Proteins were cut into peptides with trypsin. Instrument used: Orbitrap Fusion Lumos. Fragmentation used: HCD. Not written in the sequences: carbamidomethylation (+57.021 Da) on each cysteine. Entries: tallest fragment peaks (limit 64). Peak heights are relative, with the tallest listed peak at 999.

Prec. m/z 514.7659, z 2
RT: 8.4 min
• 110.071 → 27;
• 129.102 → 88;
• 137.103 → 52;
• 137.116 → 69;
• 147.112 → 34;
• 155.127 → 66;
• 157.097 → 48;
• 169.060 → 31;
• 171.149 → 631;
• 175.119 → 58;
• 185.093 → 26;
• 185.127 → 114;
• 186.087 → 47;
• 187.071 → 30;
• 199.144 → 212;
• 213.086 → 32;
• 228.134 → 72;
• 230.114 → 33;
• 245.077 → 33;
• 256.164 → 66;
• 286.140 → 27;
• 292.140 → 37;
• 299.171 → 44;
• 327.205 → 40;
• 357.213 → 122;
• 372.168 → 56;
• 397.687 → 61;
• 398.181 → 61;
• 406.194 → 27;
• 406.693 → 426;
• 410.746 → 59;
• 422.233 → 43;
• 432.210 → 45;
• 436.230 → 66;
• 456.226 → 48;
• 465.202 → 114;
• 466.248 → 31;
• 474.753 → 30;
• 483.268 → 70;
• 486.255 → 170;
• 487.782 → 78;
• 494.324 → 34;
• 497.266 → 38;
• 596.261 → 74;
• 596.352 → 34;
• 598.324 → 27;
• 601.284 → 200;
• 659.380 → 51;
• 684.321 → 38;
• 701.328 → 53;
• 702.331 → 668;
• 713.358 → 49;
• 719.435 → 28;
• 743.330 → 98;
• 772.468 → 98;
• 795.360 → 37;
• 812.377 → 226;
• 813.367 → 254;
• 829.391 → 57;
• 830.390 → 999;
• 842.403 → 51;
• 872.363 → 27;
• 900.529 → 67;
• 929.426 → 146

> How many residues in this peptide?
Length: 9 residues.

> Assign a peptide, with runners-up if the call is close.
VVQTDETAR[+10.0083]
Estimated probability: 0.99

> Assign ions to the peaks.
185.13 y1
256.16 y2
357.21 y3
486.26 y4
601.28 y5
702.33 y6
830.39 y7
199.14 b2
327.21 b3
292.14 y5-H2O^2
684.32 y6-H2O
812.38 y7-H2O
813.37 y7-NH3
406.69 y7-H2O^2
456.23 y8-H2O^2
171.15 a2
228.13 int(VQ)
230.11 int(QT)
245.08 int(DE)